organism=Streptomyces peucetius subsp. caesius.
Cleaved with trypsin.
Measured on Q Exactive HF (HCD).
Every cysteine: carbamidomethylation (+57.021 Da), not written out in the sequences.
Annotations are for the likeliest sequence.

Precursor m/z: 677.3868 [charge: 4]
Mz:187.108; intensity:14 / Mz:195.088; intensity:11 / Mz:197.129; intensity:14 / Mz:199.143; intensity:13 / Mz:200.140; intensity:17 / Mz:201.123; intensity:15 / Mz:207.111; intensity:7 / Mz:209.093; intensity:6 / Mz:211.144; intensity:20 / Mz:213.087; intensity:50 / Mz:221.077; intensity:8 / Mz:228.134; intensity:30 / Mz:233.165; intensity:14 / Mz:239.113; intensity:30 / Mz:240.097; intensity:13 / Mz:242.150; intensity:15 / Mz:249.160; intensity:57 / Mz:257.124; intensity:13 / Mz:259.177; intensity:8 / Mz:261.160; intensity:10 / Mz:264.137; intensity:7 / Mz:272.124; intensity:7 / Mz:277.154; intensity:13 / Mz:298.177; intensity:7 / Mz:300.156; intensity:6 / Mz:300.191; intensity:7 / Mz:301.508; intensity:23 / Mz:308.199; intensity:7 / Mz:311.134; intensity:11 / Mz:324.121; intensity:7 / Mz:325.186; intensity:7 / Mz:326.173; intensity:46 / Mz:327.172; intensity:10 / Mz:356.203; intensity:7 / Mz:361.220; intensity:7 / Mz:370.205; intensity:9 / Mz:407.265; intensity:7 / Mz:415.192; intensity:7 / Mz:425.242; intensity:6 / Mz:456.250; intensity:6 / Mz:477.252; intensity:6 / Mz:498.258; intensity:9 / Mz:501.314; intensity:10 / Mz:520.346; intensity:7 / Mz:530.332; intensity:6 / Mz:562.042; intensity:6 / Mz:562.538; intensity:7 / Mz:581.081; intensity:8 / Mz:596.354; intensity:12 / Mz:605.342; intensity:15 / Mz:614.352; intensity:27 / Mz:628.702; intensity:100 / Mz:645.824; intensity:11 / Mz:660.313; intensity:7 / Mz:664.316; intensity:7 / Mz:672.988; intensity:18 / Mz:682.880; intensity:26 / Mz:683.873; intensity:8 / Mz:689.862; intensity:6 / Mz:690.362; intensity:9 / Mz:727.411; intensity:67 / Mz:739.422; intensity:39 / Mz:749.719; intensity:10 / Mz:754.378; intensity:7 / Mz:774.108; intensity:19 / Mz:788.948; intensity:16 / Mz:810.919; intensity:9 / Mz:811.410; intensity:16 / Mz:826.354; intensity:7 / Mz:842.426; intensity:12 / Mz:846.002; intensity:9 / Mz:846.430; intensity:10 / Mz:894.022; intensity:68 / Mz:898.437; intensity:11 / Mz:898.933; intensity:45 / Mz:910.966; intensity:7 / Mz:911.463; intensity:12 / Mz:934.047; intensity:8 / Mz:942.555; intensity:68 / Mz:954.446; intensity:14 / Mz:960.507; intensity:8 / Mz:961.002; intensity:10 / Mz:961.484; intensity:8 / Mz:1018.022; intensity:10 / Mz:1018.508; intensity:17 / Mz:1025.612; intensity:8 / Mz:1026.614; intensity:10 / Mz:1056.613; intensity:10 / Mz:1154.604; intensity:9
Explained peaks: 228.134 (int GAV), 242.150 (b3+), 308.199 (int LPP), 326.173 (int PDL), 370.205 (b4+), 407.265 (int PPLV), 498.258 (b5+), 520.346 (int PPLVL), 596.354 (y18+++), 605.342 (y13-H2O++), 614.352 (y13++), 628.702 (y19+++), 682.880 (y14++), 739.422 (y15++), 788.948 (y16++), 894.022 (y18++), 934.047 (y19-NH3++), 942.555 (y19++), 1056.613 (y21++)
Call: AAVQQPDLPPLVLHGSAGAVAAQALRR 90%
Elemental formula: C119H200N38O34
Theoretical neutral mass: 2705.5089 Da
Error: +3.4 ppm
Neutral mass: 2705.518 Da
Order not shown by the fragments: A1-V3, D7-L8, P10-L11, G15-R27